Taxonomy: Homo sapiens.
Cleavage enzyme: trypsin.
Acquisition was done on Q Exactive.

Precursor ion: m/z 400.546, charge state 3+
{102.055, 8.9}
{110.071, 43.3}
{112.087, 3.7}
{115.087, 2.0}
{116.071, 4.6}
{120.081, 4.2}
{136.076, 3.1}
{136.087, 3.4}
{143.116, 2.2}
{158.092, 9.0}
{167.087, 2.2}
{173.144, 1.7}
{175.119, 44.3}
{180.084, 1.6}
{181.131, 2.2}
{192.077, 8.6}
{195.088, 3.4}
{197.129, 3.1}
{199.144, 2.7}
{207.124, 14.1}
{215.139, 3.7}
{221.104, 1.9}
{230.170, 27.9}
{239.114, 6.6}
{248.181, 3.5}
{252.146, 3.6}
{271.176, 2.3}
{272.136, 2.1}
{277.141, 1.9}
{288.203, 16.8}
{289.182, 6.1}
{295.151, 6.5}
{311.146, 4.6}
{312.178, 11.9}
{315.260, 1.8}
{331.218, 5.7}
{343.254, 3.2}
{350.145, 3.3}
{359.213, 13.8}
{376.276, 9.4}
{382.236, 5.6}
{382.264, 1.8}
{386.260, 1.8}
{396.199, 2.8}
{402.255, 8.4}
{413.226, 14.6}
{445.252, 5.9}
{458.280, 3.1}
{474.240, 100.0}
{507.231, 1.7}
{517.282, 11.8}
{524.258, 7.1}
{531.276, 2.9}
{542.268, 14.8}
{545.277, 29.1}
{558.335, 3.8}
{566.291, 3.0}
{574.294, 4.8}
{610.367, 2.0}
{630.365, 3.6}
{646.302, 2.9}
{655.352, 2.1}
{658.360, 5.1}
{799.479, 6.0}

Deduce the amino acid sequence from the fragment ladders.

The neutral mass calculated from the precursor m/z 400.546 and charge 3+ is 1198.616 Da.

y series, C-terminal end first, starting from the mass of water plus a proton (19.018):
y1 175.119: +156.101 = R
y2 312.178: +137.059 = H
y3 413.226: +101.048 = T
y4 542.268: +129.042 = E
y5 655.352: +113.084 = L/I
Last y ion to MH+: 544.27 = a gap that may be E + W, after taking off the terminal +229.16 (this step gives no order)

b-ion ladder, read starting at the N-terminus, from a single proton (1.007):
b1 359.213: +358.206 = E with the terminal +229.16
b2 474.240: +115.027 = D
b3 545.277: +71.037 = A
b4 658.360: +113.083 = L/I

Sequence matched: [TMT6plex]-EDALETHR (theoretical mass 1198.615 Da). Note that the steps do not separate L from I.

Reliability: 99%
Peak identities: E immonium = 102.055; H immonium = 110.071; R-NH3 immonium = 112.087; y1-NH3 = 158.092; y1 = 175.119; int TH-H2O = 221.104; intact tag = 230.170; int TH = 239.114; y2-NH3 = 295.151; y2 = 312.178; a1 = 331.218; b1 = 359.213; y3-NH3 = 396.199; y3 = 413.226; b2 = 474.240; a3 = 517.282; y4-H2O = 524.258; y4 = 542.268; b3 = 545.277; a4 = 630.365; y5 = 655.352; b4 = 658.360